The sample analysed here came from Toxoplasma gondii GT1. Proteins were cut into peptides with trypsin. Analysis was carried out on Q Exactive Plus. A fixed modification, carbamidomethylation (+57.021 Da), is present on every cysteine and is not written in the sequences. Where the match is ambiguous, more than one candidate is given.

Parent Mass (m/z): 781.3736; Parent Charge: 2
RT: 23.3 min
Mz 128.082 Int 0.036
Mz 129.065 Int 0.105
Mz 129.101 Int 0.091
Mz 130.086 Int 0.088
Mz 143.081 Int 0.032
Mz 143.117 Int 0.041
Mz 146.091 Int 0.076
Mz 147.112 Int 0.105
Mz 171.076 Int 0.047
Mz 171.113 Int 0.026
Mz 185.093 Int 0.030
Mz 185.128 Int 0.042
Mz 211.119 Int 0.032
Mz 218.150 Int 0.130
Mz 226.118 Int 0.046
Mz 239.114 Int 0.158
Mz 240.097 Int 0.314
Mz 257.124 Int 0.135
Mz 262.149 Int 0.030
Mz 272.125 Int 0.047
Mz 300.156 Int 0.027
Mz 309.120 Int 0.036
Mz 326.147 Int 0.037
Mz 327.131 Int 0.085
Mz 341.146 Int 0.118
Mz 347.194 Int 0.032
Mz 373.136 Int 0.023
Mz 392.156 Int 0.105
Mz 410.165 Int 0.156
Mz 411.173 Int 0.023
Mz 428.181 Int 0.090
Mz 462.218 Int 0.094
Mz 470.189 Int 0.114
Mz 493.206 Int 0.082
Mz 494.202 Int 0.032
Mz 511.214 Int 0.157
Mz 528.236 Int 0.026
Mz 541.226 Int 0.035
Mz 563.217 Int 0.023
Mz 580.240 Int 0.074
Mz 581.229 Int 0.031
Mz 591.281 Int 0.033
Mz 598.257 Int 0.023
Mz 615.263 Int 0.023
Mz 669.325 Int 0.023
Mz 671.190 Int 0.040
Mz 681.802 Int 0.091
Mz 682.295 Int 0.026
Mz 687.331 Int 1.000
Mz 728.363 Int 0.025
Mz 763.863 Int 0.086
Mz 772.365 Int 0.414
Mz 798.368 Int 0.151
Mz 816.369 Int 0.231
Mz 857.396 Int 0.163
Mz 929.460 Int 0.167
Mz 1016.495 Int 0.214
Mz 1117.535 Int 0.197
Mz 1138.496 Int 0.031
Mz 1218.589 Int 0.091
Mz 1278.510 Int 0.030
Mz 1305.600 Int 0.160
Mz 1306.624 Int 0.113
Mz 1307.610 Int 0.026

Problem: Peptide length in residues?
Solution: It has 14 residues.

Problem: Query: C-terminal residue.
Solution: K = lysine.

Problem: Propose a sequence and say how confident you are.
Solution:
* QQSTTSLEPQDEAK | 0.99

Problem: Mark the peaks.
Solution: y1 = 147.11, y2 = 218.15, y3 = 347.19, y4 = 462.22, y6 = 687.33, y7 = 816.37, y8 = 929.46, y9 = 1016.50, y10 = 1117.54, y11 = 1218.59, y12 = 1305.60, b2 = 257.12, y1-H2O = 129.10, y1-NH3 = 130.09, y6-H2O = 669.33, y7-H2O = 798.37, b2-H2O = 239.11, b2-NH3 = 240.10, b3-H2O = 326.15, b3-NH3 = 327.13, b4-NH3 = 428.18, b5-H2O = 528.24, b6-H2O = 615.26, b7-H2O = 728.36, b8-H2O = 857.40, parent-H2O^2 = 772.37, internal-PQ = 226.12, internal-PQD = 341.15, internal-QDE = 373.14, internal-EPQD = 470.19, internal-PQDEA = 541.23

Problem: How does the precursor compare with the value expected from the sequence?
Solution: The m/z calculates to 781.3706, so the error is +3.8 ppm.

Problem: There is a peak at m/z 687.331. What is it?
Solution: m/z 687.331 = y6; the last 6 residues (PQDEAK), charge 1+.

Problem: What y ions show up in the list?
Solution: y1, y2, y3, y4, y6, y7, y8, y9, y10, y11 and y12.

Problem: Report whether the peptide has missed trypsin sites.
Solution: Zero missed sites.